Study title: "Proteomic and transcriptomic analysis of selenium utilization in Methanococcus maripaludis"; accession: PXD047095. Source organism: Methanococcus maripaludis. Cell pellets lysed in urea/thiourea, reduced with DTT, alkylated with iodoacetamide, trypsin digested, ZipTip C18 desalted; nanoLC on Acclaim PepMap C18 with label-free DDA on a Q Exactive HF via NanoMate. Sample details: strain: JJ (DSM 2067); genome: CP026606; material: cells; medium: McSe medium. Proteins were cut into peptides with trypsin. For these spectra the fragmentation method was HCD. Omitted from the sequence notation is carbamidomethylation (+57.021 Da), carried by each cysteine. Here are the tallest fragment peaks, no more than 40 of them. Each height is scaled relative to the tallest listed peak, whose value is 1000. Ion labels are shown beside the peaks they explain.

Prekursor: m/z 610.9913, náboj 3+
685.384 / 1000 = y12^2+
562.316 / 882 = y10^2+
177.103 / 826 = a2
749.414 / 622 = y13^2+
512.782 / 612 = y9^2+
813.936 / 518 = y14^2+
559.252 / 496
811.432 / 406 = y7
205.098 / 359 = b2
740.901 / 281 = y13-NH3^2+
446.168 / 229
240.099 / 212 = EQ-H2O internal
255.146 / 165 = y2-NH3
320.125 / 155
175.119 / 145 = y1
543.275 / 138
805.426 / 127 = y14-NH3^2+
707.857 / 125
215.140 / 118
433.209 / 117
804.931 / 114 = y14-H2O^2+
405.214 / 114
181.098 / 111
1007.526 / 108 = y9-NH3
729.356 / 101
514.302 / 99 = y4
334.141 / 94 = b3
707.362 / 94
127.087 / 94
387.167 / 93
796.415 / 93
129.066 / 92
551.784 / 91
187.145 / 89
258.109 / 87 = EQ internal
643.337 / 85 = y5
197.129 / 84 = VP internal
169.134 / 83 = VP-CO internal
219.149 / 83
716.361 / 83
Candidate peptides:
- GFEQFVVGRPAEE[Methyl]VPR (confidence 80%)
- GFEQFVVGRPAE[Methyl]EVPR (confidence 5%)
Positional isomers that this scan does not fully resolve.
Precursor neutral mass: 1829.952 Da